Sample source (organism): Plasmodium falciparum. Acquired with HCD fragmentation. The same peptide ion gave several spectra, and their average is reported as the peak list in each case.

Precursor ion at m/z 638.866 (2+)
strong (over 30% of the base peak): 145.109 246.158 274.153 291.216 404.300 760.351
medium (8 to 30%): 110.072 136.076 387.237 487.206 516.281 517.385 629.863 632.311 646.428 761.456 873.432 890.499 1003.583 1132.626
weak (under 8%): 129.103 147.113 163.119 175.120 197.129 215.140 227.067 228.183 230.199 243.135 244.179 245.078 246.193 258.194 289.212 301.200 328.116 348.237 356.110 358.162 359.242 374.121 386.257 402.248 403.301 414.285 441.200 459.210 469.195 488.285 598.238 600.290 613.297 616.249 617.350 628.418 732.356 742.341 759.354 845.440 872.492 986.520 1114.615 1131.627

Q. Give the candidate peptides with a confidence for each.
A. (itraq4)-EIEDEIIK(itraq4)
Chance of being right: 99%

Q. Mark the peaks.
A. 291.22 -> y1 | 404.30 -> y2 | 517.39 -> y3 | 646.43 -> y4 | 761.46 -> y5 | 890.50 -> y6 | 1003.58 -> y7 | 274.15 -> b1 | 387.24 -> b2 | 516.28 -> b3 | 760.35 -> b5 | 873.43 -> b6 | 986.52 -> b7 | 628.42 -> y4-H2O | 872.49 -> y6-H2O | 613.30 -> b4-H2O | 742.34 -> b5-H2O | 246.16 -> a1 | 359.24 -> a2 | 488.29 -> a3 | 732.36 -> a5 | 845.44 -> a6 | 629.86 -> precursor-H2O++ | 215.14 -> int IE-CO | 227.07 -> int ED-H2O | 243.14 -> int IE | 245.08 -> int ED | 356.11 -> int EDE-H2O | 358.16 -> int IED | 374.12 -> int EDE | 487.21 -> int IEDE | 145.11 -> cleaved tag

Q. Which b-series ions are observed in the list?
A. b1, b2, b3, b5, b6 and b7.

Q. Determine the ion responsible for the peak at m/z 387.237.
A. That peak, m/z 387.237, is b2: the first 2 residues (EI), charge 1+.

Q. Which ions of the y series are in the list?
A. y1, y2, y3, y4, y5, y6 and y7.